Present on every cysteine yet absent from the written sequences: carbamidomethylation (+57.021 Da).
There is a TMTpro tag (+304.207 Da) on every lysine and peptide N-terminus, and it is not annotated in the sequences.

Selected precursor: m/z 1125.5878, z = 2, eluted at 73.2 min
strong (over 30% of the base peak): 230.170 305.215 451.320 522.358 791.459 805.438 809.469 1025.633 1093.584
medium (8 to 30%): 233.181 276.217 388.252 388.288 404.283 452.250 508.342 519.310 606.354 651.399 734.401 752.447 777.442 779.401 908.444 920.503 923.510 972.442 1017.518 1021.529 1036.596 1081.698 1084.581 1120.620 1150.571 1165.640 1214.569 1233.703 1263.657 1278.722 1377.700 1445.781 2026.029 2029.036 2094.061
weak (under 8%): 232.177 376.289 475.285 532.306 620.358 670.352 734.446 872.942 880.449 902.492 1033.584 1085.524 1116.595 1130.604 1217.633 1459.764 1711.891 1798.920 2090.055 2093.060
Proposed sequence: M[Oxidation]SGGW[Trp->Kynurenin]ELELNGTEAK, probability 85%; other, probability 15%
Modifications: oxidation on M1 and oxidation to kynurenine on W5; Backbone bonds with an ion: 11 of 14; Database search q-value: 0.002; From protein: Complement component 1 Q subcomponent-binding protein, mitochondrial (C1QBP, Q07021); Location: 105-119; Organism: Homo sapiens; Neutral mass: 2249.161 Da; Order not shown by the fragments: G3-E6
Matched peaks: 451.320 (y1), 522.358 (y2), 651.399 (y3), 752.447 (y4), 809.469 (y5), 923.510 (y6), 1036.596 (y7), 1165.640 (y8), 1278.722 (y9), 1711.891 (y13), 1798.920 (y14), 452.250 (b1), 972.442 (b6), 1085.524 (b7), 1214.569 (b8), 791.459 (y5-H2O), 475.285 (b2-CH4SO), 532.306 (b3-CH4SO), 779.401 (b5-CH4SO), 908.444 (b6-CH4SO), 1021.529 (b7-CH4SO), 1150.571 (b8-CH4SO), 1263.657 (b9-CH4SO), 1377.700 (b10-CH4SO), 1093.584 (precursor-CH4SO++), 305.215 (tag ion)

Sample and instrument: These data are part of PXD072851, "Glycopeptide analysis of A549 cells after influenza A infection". Cells lysed in strong lysis buffer, trypsin digestion, TMT labelling, glycopeptide enrichment with phenylboronic acid beads (glyco proteome), off-line pre-fractionation, nano-LC-MS/MS on Orbitrap (Q Exactive Plus / Exploris 480). Sample conditions: organism: Homo sapiens; influenza A virus; strain: A549; material: cells; fraction: F14. Protease used: trypsin. Precursor fragmentation: HCD.